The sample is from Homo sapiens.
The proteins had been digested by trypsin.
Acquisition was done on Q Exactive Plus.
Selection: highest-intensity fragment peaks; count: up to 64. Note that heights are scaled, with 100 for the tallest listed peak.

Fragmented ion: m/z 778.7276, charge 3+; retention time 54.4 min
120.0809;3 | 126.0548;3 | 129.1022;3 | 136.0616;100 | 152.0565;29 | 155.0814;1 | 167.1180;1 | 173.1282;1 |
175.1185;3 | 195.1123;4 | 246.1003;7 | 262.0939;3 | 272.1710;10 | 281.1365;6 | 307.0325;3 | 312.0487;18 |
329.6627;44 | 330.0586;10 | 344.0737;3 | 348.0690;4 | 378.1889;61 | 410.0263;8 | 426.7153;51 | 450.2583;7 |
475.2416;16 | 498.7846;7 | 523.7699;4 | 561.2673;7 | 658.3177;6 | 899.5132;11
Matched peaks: y1 +R 175.1185, y2 +P 272.1710, b6 561.2673, b7 +P 658.3177, y9-98 899.5132, y9-98^2 450.2583, y10-98^2 498.7846
Proposed peptide: DPGPPPPPPPPPPPPPPPGLS[Phospho]PR, good
Mods: phosphorylation on S21 | Error: +0.0 ppm | Matched intensity: 12% | Cleavages seen: 4 of 22 | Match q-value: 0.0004 | Source protein: Homeobox protein Hox-B4 (HOXB4, P17483) | Taxon: Homo sapiens | Precursor neutral mass: 2333.161 Da | Order not shown by the fragments: D1-P6, P8-S21